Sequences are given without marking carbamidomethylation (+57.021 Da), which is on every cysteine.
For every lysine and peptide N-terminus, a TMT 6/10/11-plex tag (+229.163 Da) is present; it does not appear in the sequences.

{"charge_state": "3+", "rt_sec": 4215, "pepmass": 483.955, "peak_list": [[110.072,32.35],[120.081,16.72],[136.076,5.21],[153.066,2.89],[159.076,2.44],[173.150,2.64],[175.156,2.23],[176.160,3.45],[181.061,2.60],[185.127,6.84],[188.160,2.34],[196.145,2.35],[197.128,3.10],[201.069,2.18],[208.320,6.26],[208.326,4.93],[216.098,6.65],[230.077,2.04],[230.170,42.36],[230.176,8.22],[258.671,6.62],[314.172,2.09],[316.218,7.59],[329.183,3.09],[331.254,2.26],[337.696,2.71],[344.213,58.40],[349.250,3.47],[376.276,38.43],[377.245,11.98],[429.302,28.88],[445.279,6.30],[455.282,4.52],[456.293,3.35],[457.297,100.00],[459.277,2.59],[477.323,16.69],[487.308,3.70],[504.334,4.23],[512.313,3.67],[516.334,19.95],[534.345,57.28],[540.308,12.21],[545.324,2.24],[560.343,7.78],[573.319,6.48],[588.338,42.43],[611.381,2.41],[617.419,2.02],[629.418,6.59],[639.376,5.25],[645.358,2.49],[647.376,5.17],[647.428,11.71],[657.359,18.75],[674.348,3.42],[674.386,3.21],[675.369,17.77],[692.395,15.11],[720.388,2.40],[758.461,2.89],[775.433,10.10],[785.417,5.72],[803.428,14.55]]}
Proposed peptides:
1. NLMSQLGTK: 0.99
PTMs: only the fixed ones
Elemental formula: C57[13C]8H114N14[15N]2O18S
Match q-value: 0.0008
Source protein: Syntaxin-12 (STX12, Q86Y82)
Location: 45-53
Taxon: Homo sapiens
Precursor neutral mass: 1448.843 Da
Explained peaks: 376.276 y1 | 477.323 y2 | 534.345 y3 | 647.428 y4 | 344.213 b1 | 457.297 b2 | 588.338 b3 | 675.369 b4 | 803.428 b5 | 516.334 y3-H2O | 258.671 y3-H2O(2+) | 629.418 y4-H2O | 758.461 y5-NH3 | 657.359 b4-H2O | 785.417 b5-H2O | 316.218 a1 | 429.302 a2 | 560.343 a3 | 647.376 a4 | 775.433 a5 | 159.076 internal GT | 216.098 internal SQ | 329.183 internal SQL | 230.170 cleaved tag

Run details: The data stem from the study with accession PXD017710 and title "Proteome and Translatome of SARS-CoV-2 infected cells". Derived from Homo sapiens. Sample details: run type: fraction series; material: cells; fraction: 7. Protein digestion was performed with trypsin. Instrument = Q Exactive HF; fragmentation = HCD.